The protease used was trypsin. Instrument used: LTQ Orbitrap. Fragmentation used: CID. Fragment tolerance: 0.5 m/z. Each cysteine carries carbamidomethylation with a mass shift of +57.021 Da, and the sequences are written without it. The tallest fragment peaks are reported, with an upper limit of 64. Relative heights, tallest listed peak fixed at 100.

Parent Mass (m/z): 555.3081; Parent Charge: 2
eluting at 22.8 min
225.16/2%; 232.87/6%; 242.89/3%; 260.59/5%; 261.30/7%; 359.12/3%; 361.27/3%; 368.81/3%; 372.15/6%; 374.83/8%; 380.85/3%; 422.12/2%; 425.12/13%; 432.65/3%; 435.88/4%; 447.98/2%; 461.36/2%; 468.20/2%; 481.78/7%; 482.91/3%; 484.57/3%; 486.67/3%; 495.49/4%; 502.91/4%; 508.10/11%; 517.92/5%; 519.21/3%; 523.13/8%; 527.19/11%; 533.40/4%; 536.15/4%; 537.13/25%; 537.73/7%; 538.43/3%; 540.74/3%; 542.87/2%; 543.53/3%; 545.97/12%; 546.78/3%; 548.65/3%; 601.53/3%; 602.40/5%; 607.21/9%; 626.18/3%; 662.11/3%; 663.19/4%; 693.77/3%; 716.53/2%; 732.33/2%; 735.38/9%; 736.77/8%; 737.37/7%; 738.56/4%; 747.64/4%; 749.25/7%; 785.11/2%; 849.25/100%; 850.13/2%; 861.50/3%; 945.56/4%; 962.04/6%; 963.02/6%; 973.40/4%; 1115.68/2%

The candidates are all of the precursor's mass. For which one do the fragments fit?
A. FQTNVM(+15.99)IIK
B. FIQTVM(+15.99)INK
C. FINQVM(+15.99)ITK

Option C: FINQVM(+15.99)ITK.

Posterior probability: 99%
Assignments:
b2-H2O 242.89
y3 361.27
b3 374.83
y7^2 425.12
y4 508.10
precursor-H2O^2 545.97
b5 602.40
y5 607.21
b6-NH3 732.33
y6 735.38
b6 749.25
y7 849.25
y7 M+1 850.13